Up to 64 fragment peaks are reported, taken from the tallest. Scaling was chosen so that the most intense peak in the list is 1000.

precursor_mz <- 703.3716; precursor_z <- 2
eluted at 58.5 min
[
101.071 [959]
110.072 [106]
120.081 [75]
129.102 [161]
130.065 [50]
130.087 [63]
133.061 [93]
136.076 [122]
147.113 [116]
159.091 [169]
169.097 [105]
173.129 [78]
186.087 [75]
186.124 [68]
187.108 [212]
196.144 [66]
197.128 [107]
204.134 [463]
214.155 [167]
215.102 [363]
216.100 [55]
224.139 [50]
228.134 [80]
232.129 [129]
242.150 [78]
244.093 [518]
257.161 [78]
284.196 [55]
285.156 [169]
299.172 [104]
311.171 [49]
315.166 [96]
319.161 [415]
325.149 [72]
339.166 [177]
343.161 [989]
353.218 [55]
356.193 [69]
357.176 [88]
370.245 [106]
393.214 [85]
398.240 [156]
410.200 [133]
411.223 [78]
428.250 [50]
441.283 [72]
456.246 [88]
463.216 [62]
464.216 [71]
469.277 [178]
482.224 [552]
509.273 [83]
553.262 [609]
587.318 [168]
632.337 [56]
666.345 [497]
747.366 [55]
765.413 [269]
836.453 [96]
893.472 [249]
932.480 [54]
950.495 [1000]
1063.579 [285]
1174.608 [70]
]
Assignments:
ion	m/z
y1	147.11
y2	204.13
y3	319.16
y4	482.22
y5	553.26
y6	666.35
y7	765.41
y8	836.45
y9	893.47
y10	950.50
y11	1063.58
b2	215.10
b3	343.16
b4	456.25
y1-H2O	129.10
y1-NH3	130.09
y2-H2O	186.12
y4-H2O	464.22
y10-H2O	932.48
y12-NH3	1174.61
y12-H2O^2+	587.32
b3-H2O	325.15
a2	187.11
a3	315.17
a4	428.25
internal GGA	186.09
internal QL-CO	214.16
internal DQ-CO	216.10
internal LGG	228.13
internal QL	242.15
internal DQ	244.09
internal AVL	284.20
internal GGAV	285.16
internal QLG	299.17
internal QLGG	356.19
internal DQL	357.18
internal LAYD	463.22
imm Q	101.07
imm Y	136.08
Peptide call: VDQLGGAVLAYDGK
Reliability: high, 99%
Modifications: none; Molecular formula: C62H100N16O21; Theoretical neutral mass: 1404.7249 Da; Mass error: +2.7 ppm; Explained intensity: 80%; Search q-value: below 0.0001; Neutral mass: 1404.729 Da; Order taken from the database: V1-D2

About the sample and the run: Sample species: Drosophila melanogaster. Enzymatic digestion was performed using trypsin. The instrument in this experiment was Q Exactive; ions were fragmented by HCD.